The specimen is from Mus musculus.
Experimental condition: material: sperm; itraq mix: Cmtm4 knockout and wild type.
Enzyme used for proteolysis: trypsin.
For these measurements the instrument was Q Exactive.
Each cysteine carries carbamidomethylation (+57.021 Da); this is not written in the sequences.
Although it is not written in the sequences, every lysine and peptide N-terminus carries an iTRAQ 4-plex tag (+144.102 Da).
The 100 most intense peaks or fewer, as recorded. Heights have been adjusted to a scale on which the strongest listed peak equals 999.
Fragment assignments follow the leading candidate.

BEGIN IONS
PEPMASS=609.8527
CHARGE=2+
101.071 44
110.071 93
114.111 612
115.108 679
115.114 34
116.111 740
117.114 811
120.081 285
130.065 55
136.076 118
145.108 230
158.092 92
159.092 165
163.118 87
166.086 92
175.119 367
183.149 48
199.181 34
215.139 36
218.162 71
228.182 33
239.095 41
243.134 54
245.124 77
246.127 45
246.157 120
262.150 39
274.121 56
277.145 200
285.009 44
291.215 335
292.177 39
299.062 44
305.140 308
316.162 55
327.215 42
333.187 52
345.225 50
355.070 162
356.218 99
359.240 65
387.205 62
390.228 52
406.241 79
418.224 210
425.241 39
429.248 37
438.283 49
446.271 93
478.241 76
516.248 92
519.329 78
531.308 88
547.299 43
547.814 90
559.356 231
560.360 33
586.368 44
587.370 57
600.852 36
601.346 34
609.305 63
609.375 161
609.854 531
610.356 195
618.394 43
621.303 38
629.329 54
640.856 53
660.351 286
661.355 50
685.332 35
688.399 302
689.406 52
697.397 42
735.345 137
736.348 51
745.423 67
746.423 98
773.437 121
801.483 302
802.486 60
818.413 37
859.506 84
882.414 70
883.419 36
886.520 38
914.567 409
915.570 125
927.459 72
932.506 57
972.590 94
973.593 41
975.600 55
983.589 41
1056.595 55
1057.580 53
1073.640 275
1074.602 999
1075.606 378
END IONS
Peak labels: 114.111: tag reporter; 115.108: tag reporter; 115.114: tag reporter; 116.111: tag reporter; 117.114: tag reporter; 145.108: cleaved tag; 158.092: y1-NH3; 175.119: y1; 245.124: y2-NH3; 262.150: y2; 277.145: a1; 305.140: b1; 316.162: y3-NH3; 333.187: y3; 356.218: internal-LIE; 390.228: a2; 418.224: b2; 429.248: y4-NH3; 446.271: y4; 531.308: b3; 559.356: y5; 560.360: y5 isotope; 600.852: prec-H2O²⁺; 601.346: prec-NH3²⁺; 609.854: prec²⁺; 610.356: prec²⁺ isotope; 660.351: b4; 661.355: b4 isotope; 688.399: y6; 689.406: y6 isotope; 773.437: b5; 801.483: y7; 802.486: y7 isotope; 886.520: b6; 914.567: y8; 915.570: y8 isotope
Best candidate: CLIEILASR, probability 99%
Molecular formula: C50[13C]3H95N14[15N]O15S
Precursor error: -1.3 ppm
Matched intensity: 56%
Cleavages seen: 8 of 8
Observed mass: 1217.691 Da